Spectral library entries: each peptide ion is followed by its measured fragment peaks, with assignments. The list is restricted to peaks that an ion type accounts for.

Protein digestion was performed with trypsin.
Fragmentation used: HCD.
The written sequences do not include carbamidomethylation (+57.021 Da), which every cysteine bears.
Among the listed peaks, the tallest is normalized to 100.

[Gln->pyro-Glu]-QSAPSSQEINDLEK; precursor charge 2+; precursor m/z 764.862
129.102	42	y1-H2O
130.086	19	y1-NH3
147.113	49	y1
157.097	44	int PS-CO
167.081	23	int PS-H2O
185.092	49	int PS
200.139	23	int IN-CO
216.097	22	int SQ
228.135	19	int IN
230.077	34	int ND
258.145	24	y2-H2O
389.236	20	y3
400.181	18	int PSSQ
454.188	22	b5
504.264	24	y4
618.311	54	y5
630.308	100	y11^2
731.394	43	y6
860.434	64	y7
971.466	25	y8-NH3
988.495	26	y8
1075.527	64	y9
1162.560	42	y10
Chance of being right: 99%

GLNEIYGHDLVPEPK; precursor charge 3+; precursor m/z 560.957
129.102	71	y1-H2O
130.086	7	y1-NH3
136.076	26	Imm-Y
143.118	50	a2
147.113	22	y1
171.113	18	b2
185.165	6	int LV-CO
213.159	6	int LV
226.154	18	y2-H2O
227.102	7	int PE
244.093	14	int NE
244.165	100	y2
357.176	5	int LNE
470.260	19	y4
577.794	11	y10^2
634.339	9	y11^2
991.512	8	y9
Chance of being right: 99%

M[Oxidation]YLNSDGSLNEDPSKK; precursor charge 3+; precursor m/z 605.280
129.102	58	y1-H2O
130.086	16	y1-NH3
136.075	23	Imm-Y
147.113	31	y1
202.083	13	int NS
228.134	16	int LN
230.150	19	y4^2
283.110	71	a2
311.105	31	b2
313.186	24	int PSK
360.191	16	b3-CH4SO
424.189	37	b3
459.292	100	y4
537.774	13	y10^2
583.946	22	parent-CH4SO^3
638.802	22	y12^2
687.314	15	y13-NH3^2
695.824	28	y13^2
703.365	26	y6
752.368	26	y14^2
800.378	23	y7-NH3
817.404	85	y7
820.345	17	b8-CH4SO
930.484	22	y8
1074.541	22	y10
Chance of being right: 99%

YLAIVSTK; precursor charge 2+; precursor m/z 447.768
129.102	7	y1-H2O
130.086	2	y1-NH3
136.075	100	Imm-Y
147.113	9	y1
157.133	7	int LA-CO
185.128	10	int LA
230.149	1	y2-H2O
248.160	10	y2
249.159	76	a2
277.154	20	b2
284.196	4	int AIV
298.212	2	int LAI
335.191	23	y3
348.187	5	b3
371.227	2	int AIVS
434.260	17	y4
547.344	15	y5
600.374	2	y6-H2O
618.381	83	y6
731.466	17	y7
Chance of being right: 99%

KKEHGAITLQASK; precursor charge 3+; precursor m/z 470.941
129.102	89	b2^2
130.087	19	y1-NH3
147.113	24	y1
216.134	22	y2-H2O
234.144	24	y2
242.149	8	int LQ
305.182	20	y3
317.669	45	b6-NH3^2
326.182	37	b6^2
374.212	24	b7-NH3^2
382.725	23	b7^2
416.217	20	y4-NH3
433.243	34	y4
464.932	13	parent-H2O^3
465.266	52	parent-NH3^3
513.293	8	y10^2
546.324	35	y5
641.858	21	y12^2
647.373	100	y6
651.359	18	b6
760.456	33	y7
888.513	17	y9
Chance of being right: 99%